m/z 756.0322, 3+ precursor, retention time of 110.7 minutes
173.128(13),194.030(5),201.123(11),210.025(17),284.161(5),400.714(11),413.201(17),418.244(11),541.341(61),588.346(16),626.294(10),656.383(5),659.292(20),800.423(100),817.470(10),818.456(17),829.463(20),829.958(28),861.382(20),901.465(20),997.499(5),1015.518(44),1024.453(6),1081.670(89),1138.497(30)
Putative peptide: RC[+57.0215]ADGVTTYNLNTPDAVAATR - fairly high, 90%
Theoretical neutral mass: 2265.0808 Da
Mass error: -2.7 ppm
Protein match: Malonyl CoA-acyl carrier protein transacylase (fabD, Q88LL7)
Location: 288-308
Species: Pseudomonas putida
Annotation:
173.128(13) = internal VT-CO,194.030(5) = none,201.123(11) = internal VT,210.025(17) = none,284.161(5) = none,400.714(11) = y8 2+,413.201(17) = none,418.244(11) = y4,541.341(61) = none,588.346(16) = y6,626.294(10) = b11 2+,656.383(5) = none,659.292(20) = b6,800.423(100) = y8,817.470(10) = none,818.456(17) = none,829.463(20) = none,829.958(28) = none,861.382(20) = b8,901.465(20) = y9,997.499(5) = y10-H2O,1015.518(44) = y10,1024.453(6) = b9,1081.670(89) = none,1138.497(30) = b10

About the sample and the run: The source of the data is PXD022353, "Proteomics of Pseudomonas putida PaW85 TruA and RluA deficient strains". The sample is from Pseudomonas putida KT2440. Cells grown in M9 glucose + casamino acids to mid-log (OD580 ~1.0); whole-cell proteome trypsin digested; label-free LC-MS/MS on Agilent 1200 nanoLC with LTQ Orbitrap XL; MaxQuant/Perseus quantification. Recorded for this sample: strain: PaW85 (KT2440 isogenic); material: whole cells; genotype: wild type; medium: M9 glucose + casamino acids; time: mid-log phase. For digestion, trypsin was used. Which instrument? LTQ Orbitrap XL.